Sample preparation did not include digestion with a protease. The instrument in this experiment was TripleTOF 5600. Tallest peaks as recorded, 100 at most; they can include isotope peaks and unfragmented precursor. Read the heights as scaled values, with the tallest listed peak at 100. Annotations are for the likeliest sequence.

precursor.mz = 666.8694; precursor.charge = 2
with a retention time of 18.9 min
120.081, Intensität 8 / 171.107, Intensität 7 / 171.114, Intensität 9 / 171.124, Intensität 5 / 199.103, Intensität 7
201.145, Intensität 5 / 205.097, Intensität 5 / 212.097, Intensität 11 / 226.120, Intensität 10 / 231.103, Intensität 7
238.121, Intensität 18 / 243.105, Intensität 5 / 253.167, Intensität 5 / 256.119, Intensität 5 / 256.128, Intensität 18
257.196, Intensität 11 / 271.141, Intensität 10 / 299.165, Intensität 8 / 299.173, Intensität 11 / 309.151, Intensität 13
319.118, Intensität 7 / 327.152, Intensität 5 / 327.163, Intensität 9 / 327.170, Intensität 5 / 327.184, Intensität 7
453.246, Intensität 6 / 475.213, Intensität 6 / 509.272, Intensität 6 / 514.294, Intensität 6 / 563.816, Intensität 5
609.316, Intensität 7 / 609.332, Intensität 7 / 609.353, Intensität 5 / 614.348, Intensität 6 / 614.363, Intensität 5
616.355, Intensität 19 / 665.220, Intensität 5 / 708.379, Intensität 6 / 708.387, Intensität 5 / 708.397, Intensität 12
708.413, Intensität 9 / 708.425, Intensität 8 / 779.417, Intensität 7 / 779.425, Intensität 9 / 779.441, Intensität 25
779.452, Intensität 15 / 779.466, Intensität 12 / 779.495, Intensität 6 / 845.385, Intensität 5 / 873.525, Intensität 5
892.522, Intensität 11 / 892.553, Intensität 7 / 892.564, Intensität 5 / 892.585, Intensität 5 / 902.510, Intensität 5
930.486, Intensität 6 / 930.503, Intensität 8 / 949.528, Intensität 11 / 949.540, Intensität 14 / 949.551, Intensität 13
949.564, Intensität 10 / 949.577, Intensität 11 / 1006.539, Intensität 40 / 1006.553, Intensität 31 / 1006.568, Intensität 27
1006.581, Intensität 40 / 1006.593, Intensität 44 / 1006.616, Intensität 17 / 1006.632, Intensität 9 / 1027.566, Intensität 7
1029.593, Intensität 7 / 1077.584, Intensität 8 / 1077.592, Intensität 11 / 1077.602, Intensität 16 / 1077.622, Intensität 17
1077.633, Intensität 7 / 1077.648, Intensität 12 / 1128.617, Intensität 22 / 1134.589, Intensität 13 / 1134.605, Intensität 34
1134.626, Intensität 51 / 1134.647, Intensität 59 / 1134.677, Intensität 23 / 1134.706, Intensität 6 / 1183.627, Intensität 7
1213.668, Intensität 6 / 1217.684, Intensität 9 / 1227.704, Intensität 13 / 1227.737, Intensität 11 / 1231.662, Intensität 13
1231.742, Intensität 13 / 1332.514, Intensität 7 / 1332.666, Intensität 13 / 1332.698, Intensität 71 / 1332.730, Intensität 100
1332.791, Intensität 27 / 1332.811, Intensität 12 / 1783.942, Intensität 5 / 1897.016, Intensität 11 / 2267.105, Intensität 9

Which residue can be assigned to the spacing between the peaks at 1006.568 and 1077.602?
The gap comes to 71.034. The residue that fits is alanine (A), residue mass 71.037.

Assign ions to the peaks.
[(1332.730, "parent"), (1134.626, "y12"), (1006.568, "y10"), (779.441, "y7"), (1128.617, "b12"), (616.355, "y13^2"), (256.128, "b3"), (238.121, "b3-H2O"), (1077.602, "y11"), (949.551, "y9"), (1227.704, "b13"), (309.151, "b4-H2O"), (1231.662, "y13"), (708.397, "y6"), (892.522, "y8"), (299.173, "a4"), (226.120, "int(PGA)"), (171.114, "a2"), (327.163, "b4"), (120.081, "immonium F"), (609.332, "y5"), (453.246, "int(PGAGGL)"), (614.348, "b13^2"), (1213.668, "y13-H2O")]

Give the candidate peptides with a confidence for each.
1. TPGAGGLAVRTFVS, 98%

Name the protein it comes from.
N-acetylglucosamine-1-phosphodiester alpha-N-acetylglucosaminidase (NAGPA, Q9UK23), residues 70 to 83.